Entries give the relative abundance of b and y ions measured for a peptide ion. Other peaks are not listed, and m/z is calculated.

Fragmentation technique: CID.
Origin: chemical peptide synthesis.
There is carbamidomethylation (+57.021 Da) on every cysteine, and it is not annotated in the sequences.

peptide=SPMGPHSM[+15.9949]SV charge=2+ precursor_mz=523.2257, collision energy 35
185.092 10 b2
205.118 17 y2
288.626 1 y5^2
304.136 2 b6^2
316.133 9 b3
347.652 1 b7^2
352.154 3 y3
365.663 1 y7^2
373.154 15 b4
421.170 33 b8^2
431.183 62 y8^2
439.186 17 y4
464.686 66 b9^2
479.710 65 y9^2
576.245 5 y5
607.266 16 b6
673.297 27 y6
694.298 8 b7
730.319 100 y7
841.333 34 b8
861.359 40 y8
928.365 9 b9
958.412 1 y9

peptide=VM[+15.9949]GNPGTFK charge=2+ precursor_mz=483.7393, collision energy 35
147.113 1 y1
247.111 13 b2
275.155 1 y5^2
294.181 5 y2
304.133 2 b3
332.177 1 y6^2
360.687 1 y7^2
395.229 2 y3
418.175 12 b4
434.205 39 y8^2
452.250 45 y4
515.228 1 b5
549.303 30 y5
572.250 1 b6
663.346 4 y6
673.297 2 b7
720.367 100 y7
820.366 2 b8
867.403 9 y8

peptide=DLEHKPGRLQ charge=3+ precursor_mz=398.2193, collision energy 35
208.634 1 y3^2
229.118 16 b2
237.145 1 y4^2
248.114 3 b4^2
260.160 1 y2
285.672 1 y5^2
312.161 2 b5^2
349.719 1 y6^2
358.161 6 b3
416.262 1 y3
467.249 2 b8^2
482.770 100 y8^2
495.220 5 b4
523.791 1 b9^2
539.312 3 y9^2
570.336 67 y5
623.315 8 b5
698.431 7 y6
720.367 1 b6
835.490 1 y7
933.490 1 b8

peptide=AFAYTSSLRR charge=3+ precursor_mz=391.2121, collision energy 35
175.119 1 y1
219.113 100 b2
222.656 1 y3^2
266.172 1 y4^2
290.150 20 b3
309.688 4 y5^2
331.220 1 y2
360.212 22 y6^2
441.743 72 y7^2
444.304 1 y3
453.213 2 b4
477.262 8 y8^2
499.259 1 b9^2
531.336 1 y4
550.796 40 y9^2
554.261 1 b5
618.368 1 y5
641.293 1 b6
841.409 1 b8
882.479 1 y7